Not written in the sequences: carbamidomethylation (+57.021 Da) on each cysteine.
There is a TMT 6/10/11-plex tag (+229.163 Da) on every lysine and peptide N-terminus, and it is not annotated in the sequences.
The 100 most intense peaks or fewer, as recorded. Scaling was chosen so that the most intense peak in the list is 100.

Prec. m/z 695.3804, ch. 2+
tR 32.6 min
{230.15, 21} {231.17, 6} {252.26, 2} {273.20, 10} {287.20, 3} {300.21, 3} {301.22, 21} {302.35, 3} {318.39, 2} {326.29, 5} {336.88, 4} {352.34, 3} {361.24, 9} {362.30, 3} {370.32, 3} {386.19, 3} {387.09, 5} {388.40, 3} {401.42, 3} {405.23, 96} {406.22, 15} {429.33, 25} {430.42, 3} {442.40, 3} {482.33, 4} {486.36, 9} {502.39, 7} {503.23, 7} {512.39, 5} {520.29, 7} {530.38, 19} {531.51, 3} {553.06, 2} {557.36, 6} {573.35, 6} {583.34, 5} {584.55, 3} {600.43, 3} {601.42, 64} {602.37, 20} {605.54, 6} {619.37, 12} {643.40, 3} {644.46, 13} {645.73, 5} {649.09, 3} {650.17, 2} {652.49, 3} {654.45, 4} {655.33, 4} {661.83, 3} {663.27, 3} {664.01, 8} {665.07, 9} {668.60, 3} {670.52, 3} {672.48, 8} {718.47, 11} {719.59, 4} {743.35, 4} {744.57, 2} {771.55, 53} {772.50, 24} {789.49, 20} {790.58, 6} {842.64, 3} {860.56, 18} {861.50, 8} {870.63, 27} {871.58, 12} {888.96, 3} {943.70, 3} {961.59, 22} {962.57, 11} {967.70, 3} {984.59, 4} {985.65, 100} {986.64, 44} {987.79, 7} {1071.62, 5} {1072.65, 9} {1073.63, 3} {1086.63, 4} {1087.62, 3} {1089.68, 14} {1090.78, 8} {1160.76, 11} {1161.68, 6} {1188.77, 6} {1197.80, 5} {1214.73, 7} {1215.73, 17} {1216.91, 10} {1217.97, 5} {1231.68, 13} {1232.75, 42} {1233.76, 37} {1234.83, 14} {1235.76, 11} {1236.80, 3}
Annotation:
  405.23 y_3
  520.29 y_4
  619.37 y_5
  718.47 y_6
  789.49 y_7
  860.56 y_8
  961.59 y_9
  1089.68 y_10
  301.22 b_1
  429.33 b_2
  530.38 b_3
  601.42 b_4
  672.48 b_5
  771.55 b_6
  870.63 b_7
  985.65 b_8
  1086.63 b_9
  1215.73 b_10
  287.20 y_2-NH3
  1071.62 y_10-H2O
  1072.65 y_10-NH3
  512.39 b_3-H2O
  583.34 b_4-H2O
  654.45 b_5-H2O
  967.70 b_8-H2O
  1197.80 b_10-H2O
  273.20 a_1
  401.42 a_2
  573.35 a_4
  644.46 a_5
  406.22 y_3 isotope
  430.42 b_2 isotope
  531.51 b_3 isotope
  719.59 y_6 isotope
  790.58 y_7 isotope
  861.50 y_8 isotope
  871.58 b_7 isotope
  962.57 y_9 isotope
  986.64 b_8 isotope
  1073.63 y_10-NH3 isotope
  1087.62 b_9 isotope
  1090.78 y_10 isotope
  1216.91 b_10 isotope
Call: AQTAAVVDTER
Confidence in the match: very strong
Lower-ranked matches: none found
Formula: C55[13C]4H101N16[15N]O21; Calculated mass: 1388.7462 Da; Mass error: -0.0 ppm; Matched intensity: 65%; Protein's organism: Pelagomonas calceolata; Order not fixed by the main ion series: none

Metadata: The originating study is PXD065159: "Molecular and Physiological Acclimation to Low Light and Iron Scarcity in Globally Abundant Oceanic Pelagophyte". Species: Pelagomonas calceolata. The study examines how the marine pelagophyte Pelagomonas calceolata acclimates to combined iron and light limitation. Cultures grown at high or low light and iron replete, deplete, or iron-resupplied were sampled at day and night for TMT-labelled proteomics, pooled into five TMT 10-plex sets with internal reference channels and fractionated by high-pH chromatography. Recorded for this sample: strain: CCMP1756; material: cells; medium: Aquil synthetic seawater; mixed conditions: iron replete, deplete and resupply at high and low light, day and night, plus pooled reference; fraction: 9. Proteolysis was carried out with trypsin. The spectra come from LTQ Orbitrap Velos, and fragmentation was by CID. The fragment scans are low resolution (about ±0.5 m/z).